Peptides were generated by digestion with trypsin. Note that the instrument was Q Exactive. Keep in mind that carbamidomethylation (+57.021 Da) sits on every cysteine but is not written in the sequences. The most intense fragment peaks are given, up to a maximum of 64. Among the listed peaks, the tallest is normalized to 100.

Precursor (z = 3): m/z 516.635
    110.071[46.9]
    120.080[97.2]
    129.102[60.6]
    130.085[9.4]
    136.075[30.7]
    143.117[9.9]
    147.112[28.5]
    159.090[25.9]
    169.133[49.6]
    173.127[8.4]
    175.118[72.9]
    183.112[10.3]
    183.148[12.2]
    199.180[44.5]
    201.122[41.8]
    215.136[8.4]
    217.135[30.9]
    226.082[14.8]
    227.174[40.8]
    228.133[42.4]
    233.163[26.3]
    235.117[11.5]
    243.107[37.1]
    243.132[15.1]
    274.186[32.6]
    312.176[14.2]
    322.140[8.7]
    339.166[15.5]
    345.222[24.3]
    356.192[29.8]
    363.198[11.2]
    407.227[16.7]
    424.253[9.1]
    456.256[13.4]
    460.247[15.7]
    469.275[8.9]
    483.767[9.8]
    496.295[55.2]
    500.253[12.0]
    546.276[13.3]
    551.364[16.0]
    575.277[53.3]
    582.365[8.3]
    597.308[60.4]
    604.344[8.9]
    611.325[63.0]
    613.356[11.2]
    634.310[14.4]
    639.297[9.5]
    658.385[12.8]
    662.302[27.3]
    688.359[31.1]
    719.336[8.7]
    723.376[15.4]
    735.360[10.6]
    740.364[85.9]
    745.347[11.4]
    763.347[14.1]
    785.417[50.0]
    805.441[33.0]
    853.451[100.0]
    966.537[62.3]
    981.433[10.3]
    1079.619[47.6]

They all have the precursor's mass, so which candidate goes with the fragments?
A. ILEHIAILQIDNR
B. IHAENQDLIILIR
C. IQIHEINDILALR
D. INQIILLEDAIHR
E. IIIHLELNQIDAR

Which one? D, INQIILLEDAIHR. The b and y ion matches total 2 for A, 1 for B, 1 for C, 13 for D and 2 for E.

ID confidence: firm, 99%
Peaks accounted for:
y1+ 175.12
y2+ 312.18
y4+ 496.30
y5+ 611.33
y6+ 740.36
y7+ 853.45
y8+ 966.54
y8++ 483.77
y9+ 1079.62
b2+ 228.13
b3+ 356.19
b4+ 469.28
b5+ 582.37
b3-NH3+ 339.17
imm. H 110.07